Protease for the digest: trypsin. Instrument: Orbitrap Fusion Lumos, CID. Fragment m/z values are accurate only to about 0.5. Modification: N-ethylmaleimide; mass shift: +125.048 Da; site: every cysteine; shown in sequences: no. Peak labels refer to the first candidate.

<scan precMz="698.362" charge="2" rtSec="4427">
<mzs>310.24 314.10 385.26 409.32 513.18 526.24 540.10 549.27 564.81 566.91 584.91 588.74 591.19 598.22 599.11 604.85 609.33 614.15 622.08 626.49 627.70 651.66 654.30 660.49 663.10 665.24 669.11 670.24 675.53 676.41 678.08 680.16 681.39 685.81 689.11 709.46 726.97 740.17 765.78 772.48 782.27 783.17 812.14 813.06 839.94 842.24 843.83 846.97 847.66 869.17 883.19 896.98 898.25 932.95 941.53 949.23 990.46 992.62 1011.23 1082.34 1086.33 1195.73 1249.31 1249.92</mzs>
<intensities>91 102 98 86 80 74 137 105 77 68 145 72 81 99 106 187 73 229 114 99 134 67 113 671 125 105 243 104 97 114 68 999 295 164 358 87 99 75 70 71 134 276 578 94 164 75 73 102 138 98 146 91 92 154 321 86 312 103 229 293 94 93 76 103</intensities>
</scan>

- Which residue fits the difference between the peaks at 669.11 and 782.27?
  The residue matching the gap of 113.16 is leucine or isoleucine (L/I), residue mass 113.08.

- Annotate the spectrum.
  y4 540.10 | y5 +E 669.11 | y6 +L 782.27 | y7 +T 883.19 | y8 +Q 1011.23 | y9 +A 1082.34 | y10++ +I 598.22 | b3 +AEI 314.10 | b5 +AQ 513.18 | b6 +T 614.15 | b10 1086.33 | b11 +Y 1249.31 | prec-H2O++ 689.11 | y5 isotope 670.24

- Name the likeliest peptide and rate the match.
  AEIAQTLEMVYK 99%